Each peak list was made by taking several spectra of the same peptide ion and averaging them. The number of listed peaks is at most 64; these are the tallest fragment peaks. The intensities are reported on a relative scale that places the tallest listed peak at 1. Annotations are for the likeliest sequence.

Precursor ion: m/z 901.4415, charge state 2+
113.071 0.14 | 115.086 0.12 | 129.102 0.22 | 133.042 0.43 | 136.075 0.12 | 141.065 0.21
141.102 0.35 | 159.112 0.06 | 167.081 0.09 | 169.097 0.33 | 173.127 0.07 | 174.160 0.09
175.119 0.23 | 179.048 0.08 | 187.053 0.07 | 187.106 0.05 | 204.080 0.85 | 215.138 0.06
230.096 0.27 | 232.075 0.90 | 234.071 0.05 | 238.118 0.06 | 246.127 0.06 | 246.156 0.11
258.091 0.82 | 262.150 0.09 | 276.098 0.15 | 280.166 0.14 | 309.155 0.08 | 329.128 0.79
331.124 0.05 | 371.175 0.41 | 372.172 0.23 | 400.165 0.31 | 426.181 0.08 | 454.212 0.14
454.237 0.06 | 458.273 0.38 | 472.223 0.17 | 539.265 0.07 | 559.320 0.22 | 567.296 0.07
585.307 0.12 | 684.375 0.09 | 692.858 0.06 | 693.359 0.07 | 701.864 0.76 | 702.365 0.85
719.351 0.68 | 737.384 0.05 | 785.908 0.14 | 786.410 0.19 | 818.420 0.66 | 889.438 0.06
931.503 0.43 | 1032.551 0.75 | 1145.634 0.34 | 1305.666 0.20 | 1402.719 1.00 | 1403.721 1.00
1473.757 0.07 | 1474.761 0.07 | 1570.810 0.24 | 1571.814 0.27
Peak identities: 175.119: y1 +R; 262.150: y2 +S; 458.273: y4 +PV; 559.320: y5 +T; 719.351: y6 +C[Carbamidomethyl]; 818.420: y7 +V; 931.503: y8 +L; 1032.551: y9 +T; 1145.634: y10 +L; 1305.666: y11 +C[Carbamidomethyl]; 1402.719: y12 +P; 701.864: y12^2+; 1473.757: y13 +A; 737.384: y13^2+; 1570.810: y14 +P; 785.908: y14^2+; 232.075: b2 +C[Carbamidomethyl]A; 329.128: b3 +P; 400.165: b4 +A; 692.858: y12-H2O^2+; 133.042: a1; 204.080: a2; 372.172: a4; 141.102: internal AP-CO; 159.112: internal VS-CO; 169.097: internal AP; 187.106: internal VS; 215.138: internal LT; 230.096: internal PC[Carbamidomethyl]-CO; 258.091: internal PC[Carbamidomethyl]; 371.175: internal PC[Carbamidomethyl]L; 426.181: internal PAPC[Carbamidomethyl]; 472.223: internal PC[Carbamidomethyl]LT; 539.265: internal PAPC[Carbamidomethyl]L; 585.307: internal PC[Carbamidomethyl]LTL; 684.375: internal PC[Carbamidomethyl]LTLV; 693.359: y12-H2O^2+ 13C; 702.365: y12^2+ 13C; 786.410: y14^2+ 13C; 1403.721: y12 13C; 1474.761: y13 13C; 1571.814: y14 13C
Likeliest peptide: C[Carbamidomethyl]APAPC[Carbamidomethyl]LTLVC[Carbamidomethyl]TPVSR [high, 99%]
Mods: carbamidomethylation on C1, carbamidomethylation on C6 and carbamidomethylation on C11; Bonds covered: 13 of 15; Residues the ladder does not order: C1-A2, P13-V14

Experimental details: The specimen is from Homo sapiens. The data were collected using HCD fragmentation.